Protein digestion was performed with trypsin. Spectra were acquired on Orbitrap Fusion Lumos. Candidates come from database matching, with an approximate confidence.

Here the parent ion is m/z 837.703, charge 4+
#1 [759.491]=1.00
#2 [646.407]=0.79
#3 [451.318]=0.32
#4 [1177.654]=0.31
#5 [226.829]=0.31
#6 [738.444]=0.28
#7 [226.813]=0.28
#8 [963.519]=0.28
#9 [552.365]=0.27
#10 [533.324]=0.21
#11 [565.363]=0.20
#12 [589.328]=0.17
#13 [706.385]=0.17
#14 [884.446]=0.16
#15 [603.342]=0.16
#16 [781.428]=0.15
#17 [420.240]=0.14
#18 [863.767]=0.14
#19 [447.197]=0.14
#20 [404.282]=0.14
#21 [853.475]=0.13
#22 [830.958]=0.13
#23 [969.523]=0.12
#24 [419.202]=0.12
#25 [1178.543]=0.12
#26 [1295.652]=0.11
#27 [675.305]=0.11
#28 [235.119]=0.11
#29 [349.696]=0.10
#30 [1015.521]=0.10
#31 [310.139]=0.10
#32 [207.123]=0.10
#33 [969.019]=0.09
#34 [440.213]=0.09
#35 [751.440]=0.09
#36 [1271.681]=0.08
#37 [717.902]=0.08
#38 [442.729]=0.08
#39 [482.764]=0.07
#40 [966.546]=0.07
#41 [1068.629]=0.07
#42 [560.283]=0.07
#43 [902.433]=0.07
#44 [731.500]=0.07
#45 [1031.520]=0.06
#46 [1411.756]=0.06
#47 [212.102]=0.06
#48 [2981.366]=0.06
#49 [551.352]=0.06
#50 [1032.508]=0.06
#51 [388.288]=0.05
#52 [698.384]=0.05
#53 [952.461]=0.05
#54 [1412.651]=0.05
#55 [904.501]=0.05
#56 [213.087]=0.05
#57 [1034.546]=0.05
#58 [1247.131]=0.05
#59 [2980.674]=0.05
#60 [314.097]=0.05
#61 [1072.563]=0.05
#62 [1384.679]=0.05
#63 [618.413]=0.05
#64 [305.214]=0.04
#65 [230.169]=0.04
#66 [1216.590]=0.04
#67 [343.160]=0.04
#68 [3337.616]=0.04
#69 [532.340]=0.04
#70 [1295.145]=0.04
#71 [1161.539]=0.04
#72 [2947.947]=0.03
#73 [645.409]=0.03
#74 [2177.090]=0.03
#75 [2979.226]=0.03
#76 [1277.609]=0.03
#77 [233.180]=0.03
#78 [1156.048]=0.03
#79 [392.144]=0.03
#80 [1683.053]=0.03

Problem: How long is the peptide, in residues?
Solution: 23 amino acid residues.

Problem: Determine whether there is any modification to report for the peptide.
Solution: Yes, a TMTpro tag on the N-terminus and a TMTpro tag on K23.

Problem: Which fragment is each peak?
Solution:
| m/z | ion |
|---|---|
| 207.123 | PH-CO internal |
| 212.102 | PN internal |
| 213.087 | PD internal |
| 235.119 | PH internal |
| 305.214 | tag ion |
| 310.139 | PPD internal |
| 343.160 | DQV internal |
| 420.240 | b1 |
| 440.213 | PNLD internal |
| 447.197 | PPDH internal |
| 451.318 | y1 |
| 533.324 | b2 |
| 552.365 | y2 |
| 560.283 | PPDHI internal |
| 589.328 | y7^2 |
| 603.342 | b8^2 |
| 618.413 | a3 |
| 646.407 | b3 |
| 675.305 | PPDHID internal |
| 706.385 | y9^2 |
| 731.500 | a4 |
| 738.444 | y3 |
| 759.491 | b4 |
| 781.428 | b11^2 |
| 830.958 | b12^2 |
| 853.475 | y4 |
| 863.767 | y19^3 |
| 904.501 | b13^2 |
| 966.546 | y5 |
| 969.019 | b14^2 |
| 969.523 | b14^2+i |
| 1015.521 | y14^2 |
| 1068.629 | b7 |
| 1177.654 | y7 |
| 1295.145 | y19^2 |
| 1411.756 | y9 |

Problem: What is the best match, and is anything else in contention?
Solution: [TMTpro]-DLLIPPDHIDQVFEPHPNLDWTK[TMTpro]
Match probability: 99%
Lower-ranked matches: none
Likely co-fragmented peptide: [TMTpro]-VFM[Oxidation]ADFEDSLAPDWNK[TMTpro] (3+), giving b2 551.352, y2 565.363, b3 698.384, y3 751.440, b5 884.446, y5 963.519, b6 1031.520